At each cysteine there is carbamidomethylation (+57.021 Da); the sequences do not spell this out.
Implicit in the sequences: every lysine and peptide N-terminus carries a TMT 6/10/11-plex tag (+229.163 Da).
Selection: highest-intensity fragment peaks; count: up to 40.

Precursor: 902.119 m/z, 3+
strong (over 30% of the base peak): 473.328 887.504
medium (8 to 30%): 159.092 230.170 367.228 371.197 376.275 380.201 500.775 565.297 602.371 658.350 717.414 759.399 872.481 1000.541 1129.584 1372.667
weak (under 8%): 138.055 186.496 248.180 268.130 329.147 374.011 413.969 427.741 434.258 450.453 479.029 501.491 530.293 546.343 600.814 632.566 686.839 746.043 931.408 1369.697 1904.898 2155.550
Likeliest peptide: HYQTIQEAGDWCVPSTEPK
How sure: near certain
Next best: none close
PTMs: only the fixed ones; Bonds covered: 13 of 18; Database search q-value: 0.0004; Source protein: [Pyruvate dehydrogenase (acetyl-transferring)] kinase isozyme 2, mitochondrial (PDK2, Q15119); Position in protein: 381-399; Residues the ladder does not order: G9-D10, W11-V13, P14-T16
Peak identities:
ion	m/z
W immonium	159.092
cleaved tag	230.170
int QEA	329.147
b1	367.228
b4-H2O++	371.197
y1	376.275
b4++	380.201
b5-H2O++	427.741
y2	473.328
b6++	500.775
b2	530.293
b7++	565.297
b8++	600.814
y3	602.371
b3	658.350
b10++	686.839
b4	759.399
b5	872.481
y6	887.504
b6	1000.541
b7	1129.584
b10	1372.667

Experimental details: Species sampled: Homo sapiens. Sample conditions: material: lung tissue; clinical group: never-smoker lung adenocarcinoma without EGFR or ALK alteration; extract: tryptic peptides, high-pH reversed-phase fraction, global proteome; fraction: 6. Digested with trypsin. Measured on Q Exactive (HCD).